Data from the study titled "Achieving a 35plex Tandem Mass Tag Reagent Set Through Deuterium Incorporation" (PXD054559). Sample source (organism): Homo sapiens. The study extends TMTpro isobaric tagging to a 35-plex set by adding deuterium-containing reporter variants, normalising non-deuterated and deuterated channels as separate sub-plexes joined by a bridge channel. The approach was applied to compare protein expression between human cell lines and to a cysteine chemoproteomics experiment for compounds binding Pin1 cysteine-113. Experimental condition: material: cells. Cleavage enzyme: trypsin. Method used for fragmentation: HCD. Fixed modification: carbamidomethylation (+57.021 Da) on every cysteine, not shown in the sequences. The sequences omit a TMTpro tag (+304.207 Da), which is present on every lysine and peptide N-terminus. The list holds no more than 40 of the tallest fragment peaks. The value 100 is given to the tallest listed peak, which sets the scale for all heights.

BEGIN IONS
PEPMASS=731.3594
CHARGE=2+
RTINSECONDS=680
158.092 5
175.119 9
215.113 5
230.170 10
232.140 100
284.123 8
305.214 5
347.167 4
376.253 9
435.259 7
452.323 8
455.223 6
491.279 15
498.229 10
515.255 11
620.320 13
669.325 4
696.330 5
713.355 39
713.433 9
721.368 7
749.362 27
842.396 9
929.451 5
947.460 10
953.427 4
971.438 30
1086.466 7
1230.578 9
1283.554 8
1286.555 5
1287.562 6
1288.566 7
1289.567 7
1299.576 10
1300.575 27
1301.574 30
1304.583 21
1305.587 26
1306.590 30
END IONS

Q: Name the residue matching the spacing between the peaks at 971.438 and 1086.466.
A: The residue mass of aspartate (D) is 115.027, which matches the gap of 115.028.

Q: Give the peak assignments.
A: y1 175.119, y2 232.140, y3 347.167, y5 515.255, y7 713.355, y8 842.396, y9 971.438, y10 1086.466, b1 376.253, b2 491.279, b3 620.320, b4 749.362, b6 947.460, b9 1230.578, y1-NH3 158.092, y2-NH3 215.113, y5-NH3 498.229, y7-NH3 696.330, y9-H2O 953.427, b6-H2O 929.451, a4 721.368, internal-PAD 284.123, whole tag 305.214

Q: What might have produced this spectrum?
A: ADEEPTPADGR
Reliability: almost certain